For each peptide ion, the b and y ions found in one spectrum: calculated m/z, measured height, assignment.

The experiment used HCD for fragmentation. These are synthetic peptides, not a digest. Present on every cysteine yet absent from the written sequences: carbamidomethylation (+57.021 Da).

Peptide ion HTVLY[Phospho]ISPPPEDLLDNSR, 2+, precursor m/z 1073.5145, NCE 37
175.119	8	y1+
239.114	52	b2+
262.151	3	y2+
338.182	26	b3+
376.194	43	y3+
451.266	21	b4+
491.221	9	y4+
578.286	7	y10++
604.305	5	y5+
626.812	3	y11++
694.296	44	b5+
717.389	39	y6+
807.380	9	b6+
832.416	11	y7+
894.412	11	b7+
1058.511	14	y9+
1155.564	30	y10+
1252.617	100	y11+
1339.649	44	y12+
1452.733	15	y13+

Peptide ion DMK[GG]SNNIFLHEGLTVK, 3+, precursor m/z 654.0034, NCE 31
147.113	27	y1+
246.181	8	y2+
247.075	8	b2+
345.647	2	b5++
347.229	8	y3+
392.222	21	y7++
402.669	3	b6++
448.764	6	y8++
489.213	42	b3+
517.334	8	y5+
522.298	18	y9++
578.840	4	y10++
635.861	13	y11++
646.377	21	y6+
692.883	19	y12++
736.399	100	y13++
783.436	49	y7+
804.331	8	b6+
857.468	43	y14++
896.520	29	y8+
917.415	7	b7+
1043.588	52	y9+
1156.672	4	y10+
1270.715	3	y11+

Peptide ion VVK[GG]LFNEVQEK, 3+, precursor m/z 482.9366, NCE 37
147.113	30	y1+
199.144	35	b2+
221.145	6	b3++
252.145	1	y4++
276.155	43	y2+
404.214	53	y3+
441.282	20	b3+
503.282	100	y4+
554.366	12	b4+
624.833	2	y9++
632.325	44	y5+
701.434	4	b5+
746.368	61	y6+
893.436	46	y7+
944.520	2	b7+
1006.520	23	y8+

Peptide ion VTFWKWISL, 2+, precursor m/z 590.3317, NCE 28
132.102	34	y1+
201.123	75	b2+
219.134	100	y2+
332.218	3	y3+
348.192	5	b3+
416.739	1	y6++
424.726	6	b6++
481.268	4	b7++
490.274	34	y7++
518.297	7	y4+
524.784	3	b8++
534.271	8	b4+
540.797	3	y8++
646.392	53	y5+
662.366	8	b5+
832.472	70	y6+
848.445	52	b6+
961.529	49	b7+
979.540	74	y7+
1048.562	13	b8+
1080.588	22	y8+

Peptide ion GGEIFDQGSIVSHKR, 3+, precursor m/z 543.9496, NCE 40
115.050	37	b2+
175.119	100	y1+
244.093	69	b3+
264.156	3	y4++
303.214	14	y2+
313.690	5	y5++
357.177	3	b4+
370.232	2	y6++
413.748	3	y7++
440.273	14	y3+
442.259	8	y8++
506.288	11	y9++
527.305	42	y4+
563.802	11	y10++
626.373	39	y5+
637.336	9	y11++
739.457	17	y6+
826.489	17	y7+
883.511	50	y8+
1011.569	6	y9+
1126.596	10	y10+

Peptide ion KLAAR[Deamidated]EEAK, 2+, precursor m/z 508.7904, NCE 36
147.113	64	y1+
218.150	68	y2+
242.186	45	b2+
347.193	14	y3+
476.235	100	y4+
704.357	14	y6+
775.394	73	y7+
888.479	27	y8+

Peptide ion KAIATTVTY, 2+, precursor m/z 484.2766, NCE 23
182.081	88	y1+
283.129	100	y2+
313.223	6	b3+
343.216	6	b7++
382.197	3	y3+
384.261	5	b4+
393.740	31	b8++
483.245	4	y4+
485.308	9	b5+
584.293	2	y5+
586.356	10	b6+
655.330	2	y6+
685.424	75	b7+
786.472	61	b8+

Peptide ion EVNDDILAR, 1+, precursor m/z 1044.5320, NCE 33
175.119	45	y1+
246.156	7	y2+
343.161	3	b3+
359.240	9	y3+
458.188	11	b4+
472.324	100	y4+
573.215	30	b5+
587.351	77	y5+
686.299	12	b6+
702.378	5	y6+
799.383	11	b7+
816.421	2	y7+
870.420	1	b8+
915.489	15	y8+

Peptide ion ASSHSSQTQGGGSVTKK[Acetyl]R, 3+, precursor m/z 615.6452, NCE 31
287.687	11	y4++
345.224	11	y2+
383.167	11	b4+
409.248	13	y7++
437.759	15	y8++
466.270	56	y9++
470.199	11	b5+
473.319	11	y3+
574.367	47	y4+
580.823	12	y11++
673.436	20	y5+
685.290	18	b7+
688.368	52	y13++
731.884	92	y14++
760.468	14	y6+
786.338	13	b8+
817.489	18	y7+
874.510	18	y8+
931.532	100	y9+
1059.591	11	y10+

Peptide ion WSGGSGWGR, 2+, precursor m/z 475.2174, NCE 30
175.119	7	y1+
232.140	15	y2+
274.119	9	b2+
281.640	1	y5++
418.220	8	y3+
475.241	28	y4+
562.273	13	y5+
619.295	29	y6+
676.316	79	y7+
763.348	100	y8+

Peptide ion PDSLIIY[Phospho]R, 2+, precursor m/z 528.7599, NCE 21
175.119	7	y1+
213.087	49	b2+
300.119	28	b3+
413.203	48	b4+
418.149	24	y2+
526.287	40	b5+
531.233	90	y3+
639.371	10	b6+
644.317	100	y4+
844.433	72	y6+
882.401	3	b7+
959.460	33	y7+

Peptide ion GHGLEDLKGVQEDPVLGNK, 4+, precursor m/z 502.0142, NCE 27
147.113	4	y1+
195.088	15	b2+
216.134	4	y4++
252.109	4	b3+
261.156	5	y2+
314.195	85	y6++
318.177	26	y3+
361.677	1	b7++
365.193	5	b4+
371.708	5	y7++
378.868	4	b11+++
421.882	1	b12+++
425.725	2	b8++
431.261	79	y4+
454.235	4	b9++
492.576	7	b14+++
494.236	6	b5+
503.769	31	b10++
530.330	21	y5+
567.799	32	b11++
609.263	12	b6+
627.382	80	y6+
632.320	25	b12++
689.833	100	b13++
722.347	14	b7+
738.360	9	b14++
742.409	7	y7+
787.894	8	b15++
850.442	3	b8+
871.452	4	y8+
1006.532	6	b10+

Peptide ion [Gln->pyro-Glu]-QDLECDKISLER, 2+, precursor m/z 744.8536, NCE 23
175.119	28	y1+
304.162	11	y2+
340.150	16	b3+
373.232	3	y6++
417.246	11	y3+
469.193	29	b4+
504.278	83	y4+
510.761	55	y8++
575.282	27	y9++
617.362	43	y5+
629.224	5	b5+
631.824	100	y10++
860.484	22	y7+
872.345	4	b7+
985.430	34	b8+
1020.514	25	y8+
1072.462	6	b9+
1149.557	4	y9+
1185.546	2	b10+
1314.588	10	b11+

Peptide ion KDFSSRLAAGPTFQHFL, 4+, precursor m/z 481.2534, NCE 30
132.102	26	y1+
244.129	4	b2+
279.170	11	y2+
346.182	7	y5++
391.198	2	b3+
411.219	2	b12+++
416.229	18	y3+
417.727	2	b7++
445.232	12	y7++
453.246	7	b8++
473.743	1	y8++
488.764	9	b9++
509.261	6	y9++
517.275	100	b10++
544.288	11	y4+
548.615	2	b15+++
565.801	4	b11++
597.637	4	b16+++
616.325	15	b12++
689.859	2	b13++
691.356	18	y5+
753.889	2	b14++
792.404	8	y6+
1033.542	2	b10+